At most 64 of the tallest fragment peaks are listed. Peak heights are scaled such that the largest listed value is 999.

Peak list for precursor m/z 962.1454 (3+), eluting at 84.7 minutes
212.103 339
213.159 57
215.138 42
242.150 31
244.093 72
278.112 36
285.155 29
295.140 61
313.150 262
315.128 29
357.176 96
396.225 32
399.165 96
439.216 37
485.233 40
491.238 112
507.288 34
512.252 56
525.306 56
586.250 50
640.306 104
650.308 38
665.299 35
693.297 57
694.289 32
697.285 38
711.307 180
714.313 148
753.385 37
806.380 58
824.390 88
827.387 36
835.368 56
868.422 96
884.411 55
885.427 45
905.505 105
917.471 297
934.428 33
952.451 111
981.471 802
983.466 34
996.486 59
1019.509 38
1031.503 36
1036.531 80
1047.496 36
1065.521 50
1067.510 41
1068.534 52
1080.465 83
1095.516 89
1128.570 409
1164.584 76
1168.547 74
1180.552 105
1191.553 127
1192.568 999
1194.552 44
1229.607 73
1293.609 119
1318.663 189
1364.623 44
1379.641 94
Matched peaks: 439.216 y3 +YEK, 586.250 y4 +M[+15.9949], 714.313 y5 +Q, 827.387 y6 +I, 884.411 y7 +G, 981.471 y8 +P, 491.238 y8^2+, 1095.516 y9 +N, 1192.568 y10 +P, 1293.609 y11 +T, 1180.552 y20^2+, 213.159 b2 +VL, 525.306 b5 +PNT, 1036.531 b9, 1164.584 b10 +Q, 650.308 y5-CH4SO, 697.285 y5-NH3, 917.471 y8-CH4SO, 1128.570 y10-CH4SO, 1229.607 y11-CH4SO, 507.288 b5-H2O, 1019.509 b9-NH3, 212.103 int PN, 242.150 int IQ, 244.093 int DQ, 295.140 int PNT-H2O, 313.150 int PNT, 315.128 int DQA, 357.176 int DIQ, 396.225 int PGIQ, 399.165 int PWD, 485.233 int QLDQ, 512.252 int PWDI, 640.306 int PWDIQ, 711.307 int PNTPWD, 753.385 int PWDIQL
Sequence: VLPNTPWDIQLDQATPNPGIQM[+15.9949]YEK
ID confidence: almost certain, 99%
Mods: oxidation on M22; Elemental formula: C129H198N32O41S; Error: +1.1 ppm; Bonds covered: 13 of 24; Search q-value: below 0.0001; Protein: glucokinase (SMACR_01265, A0A8S8ZXR2); Species: Sordaria macrospora; Precursor neutral mass: 2883.414 Da; Order taken from the database: V1-L2, P3-T5, P6-I9, L11-A14, Y23-K25

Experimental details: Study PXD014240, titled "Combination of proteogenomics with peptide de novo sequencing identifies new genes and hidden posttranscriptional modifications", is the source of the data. The sample under study is from Sordaria macrospora. Recorded for this sample: strain: R19027 (wild type); genotype: wild type; genome: PRJNA391581; material: mycelium; time: 7 days; medium: BMM liquid medium; method: trypsin digestion, pH 8. Enzymatic digestion was performed using trypsin.